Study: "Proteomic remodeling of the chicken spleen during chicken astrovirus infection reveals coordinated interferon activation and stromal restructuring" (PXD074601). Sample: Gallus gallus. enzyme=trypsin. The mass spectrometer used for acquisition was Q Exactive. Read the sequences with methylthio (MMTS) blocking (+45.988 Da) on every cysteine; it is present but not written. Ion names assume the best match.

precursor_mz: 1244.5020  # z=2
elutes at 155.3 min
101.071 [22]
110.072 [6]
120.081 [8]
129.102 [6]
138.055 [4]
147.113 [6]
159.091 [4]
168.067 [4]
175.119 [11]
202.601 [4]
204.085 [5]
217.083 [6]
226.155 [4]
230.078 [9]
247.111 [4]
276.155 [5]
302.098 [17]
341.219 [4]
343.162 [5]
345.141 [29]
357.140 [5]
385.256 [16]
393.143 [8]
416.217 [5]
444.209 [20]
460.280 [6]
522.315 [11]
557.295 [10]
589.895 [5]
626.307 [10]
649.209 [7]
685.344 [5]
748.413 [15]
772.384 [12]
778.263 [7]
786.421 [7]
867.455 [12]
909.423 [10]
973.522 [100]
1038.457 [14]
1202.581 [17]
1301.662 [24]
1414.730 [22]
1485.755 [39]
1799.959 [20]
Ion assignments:
  147.113 y1 +K
  276.155 y2 +E
  460.280 y4 +AL
  909.423 y8
  1038.457 y9 +E
  302.098 b3 +N[Deamidated]AD
  649.209 b6 +MSE
  778.263 b7 +E
  129.102 y1-18
  101.071 immonium Q
Candidate peptides:
1) N[Deamidated]ADMSEEMQQDAVECATQALEK - 0.85
2) another sequence or form - 0.15
PTMs: deamidation on N1; Molecular formula: C97H158N26O42S4; Monoisotopic mass: 2486.9910 Da; Error: -0.6 ppm; Intensity explained: 18%; Precursor neutral mass: 2486.989 Da; Stretches of unproven order: N1-D3, M4-E6, M8-V13, C15-Q18, A19-L20